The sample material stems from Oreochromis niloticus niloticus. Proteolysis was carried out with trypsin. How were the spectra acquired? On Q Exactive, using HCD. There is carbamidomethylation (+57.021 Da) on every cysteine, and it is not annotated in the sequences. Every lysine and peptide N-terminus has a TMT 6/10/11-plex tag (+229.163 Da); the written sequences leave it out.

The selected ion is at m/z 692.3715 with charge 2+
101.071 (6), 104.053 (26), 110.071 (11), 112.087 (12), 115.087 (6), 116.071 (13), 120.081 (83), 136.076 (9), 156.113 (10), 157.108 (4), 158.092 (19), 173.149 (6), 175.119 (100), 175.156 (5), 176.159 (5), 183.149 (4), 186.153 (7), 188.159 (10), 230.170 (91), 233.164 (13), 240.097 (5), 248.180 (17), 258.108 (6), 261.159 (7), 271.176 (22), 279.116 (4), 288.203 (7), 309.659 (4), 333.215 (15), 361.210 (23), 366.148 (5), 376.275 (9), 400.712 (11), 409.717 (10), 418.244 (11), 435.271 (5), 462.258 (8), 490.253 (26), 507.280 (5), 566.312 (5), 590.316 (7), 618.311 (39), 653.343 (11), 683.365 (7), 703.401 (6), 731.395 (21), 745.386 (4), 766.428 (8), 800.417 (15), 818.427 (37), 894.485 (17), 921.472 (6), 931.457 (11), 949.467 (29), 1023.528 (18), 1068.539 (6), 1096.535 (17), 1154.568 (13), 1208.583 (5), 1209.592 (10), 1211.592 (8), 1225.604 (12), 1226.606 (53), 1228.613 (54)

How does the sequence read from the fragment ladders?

Since the precursor at m/z 692.3715 has charge 2+, its neutral mass is 1382.728 Da.

The y-ion series, read from the C-terminus, with a start of 19.018 (water plus a proton):
y1 175.119: +156.101 = R
y2 288.203: +113.084 = L/I
y3 435.271: +147.068 = F
y4 566.312: +131.041 = M
y5 653.343: +87.031 = S
y6 766.428: +113.085 = L/I
y7 894.485: +128.057 = Q
y8 1023.528: +129.043 = E
Between the last y ion and the whole peptide (MH+): 360.21 = M with the terminal +229.16

b series, N-terminal end first, starting from the mass of a proton (1.007):
b1 361.210: +360.203 = M with the terminal +229.16
b2 490.253: +129.043 = E
b3 618.311: +128.058 = Q
b4 731.395: +113.084 = L/I
b5 818.427: +87.032 = S
b6 949.467: +131.040 = M
b7 1096.535: +147.068 = F
From the last b ion to the whole peptide (MH+, less water): 269.19 = a gap (could be L/I + R, in either order)

Assigned peptide MEQISMFLR, theoretical mass 1382.725 Da. The masses do not tell L from I, so that choice is not read from the ladders.

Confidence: 0.99
Fragment assignments: 101.071: immonium Q; 104.053: immonium M; 112.087: immonium R-NH3; 120.081: immonium F; 157.108: y1-H2O; 158.092: y1-NH3; 175.119: y1; 230.170: tag ion; 233.164: internal FL-CO; 240.097: internal EQ-H2O; 258.108: internal EQ; 261.159: internal FL; 271.176: y2-NH3; 279.116: internal MF; 288.203: y2; 333.215: a1; 361.210: b1; 366.148: internal SMF; 418.244: y3-NH3; 435.271: y3; 462.258: a2; 490.253: b2; 566.312: y4; 590.316: a3; 618.311: b3; 653.343: y5; 683.365: prec-H2O(2+); 703.401: a4; 731.395: b4; 766.428: y6; 800.417: b5-H2O; 818.427: b5; 894.485: y7; 921.472: a6; 931.457: b6-H2O; 949.467: b6; 1023.528: y8; 1068.539: a7; 1096.535: b7